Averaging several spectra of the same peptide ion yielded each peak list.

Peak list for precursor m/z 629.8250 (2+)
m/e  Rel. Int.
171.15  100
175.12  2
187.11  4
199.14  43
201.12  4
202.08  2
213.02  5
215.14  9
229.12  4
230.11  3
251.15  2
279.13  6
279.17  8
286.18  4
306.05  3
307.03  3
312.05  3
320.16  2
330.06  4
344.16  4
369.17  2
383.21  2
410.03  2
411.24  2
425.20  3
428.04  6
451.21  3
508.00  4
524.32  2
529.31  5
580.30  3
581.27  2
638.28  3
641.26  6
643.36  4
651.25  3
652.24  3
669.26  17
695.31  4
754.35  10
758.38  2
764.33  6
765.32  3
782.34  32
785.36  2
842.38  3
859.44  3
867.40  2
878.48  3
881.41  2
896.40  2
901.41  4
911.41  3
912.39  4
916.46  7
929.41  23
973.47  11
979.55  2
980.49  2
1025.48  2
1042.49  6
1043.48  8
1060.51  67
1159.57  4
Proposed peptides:
1. VVSGGTDNHLFL [high, 99%]
Modified residues: none
Molecular formula: C56H87N15O18
Calculated monoisotopic mass: 1257.6354 Da
Share of listed intensity explained: 57%
Bonds covered: 10 of 11
Protein: Serine hydroxymethyltransferase (glyA, P0A825)
Residues: 309-320
Species: Escherichia coli
Order not shown by the fragments: F11-L12
Explained peaks: {"a2": 171.15, "int VS": 187.11, "b2": 199.14, "int SGG": 202.08, "int HL": 251.15, "y2": 279.17, "b3": 286.18, "b9-H2O++": 425.20, "y4": 529.31, "y5": 643.36, "y6": 758.38, "y7": 859.44, "b9": 867.40, "y8": 916.46, "y9": 973.47, "b10": 980.49, "y10-H2O": 1042.49, "y10-NH3": 1043.48, "y10": 1060.51, "y11": 1159.57}

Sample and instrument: Sampled organism(s): Escherichia coli. Fragmentation | HCD.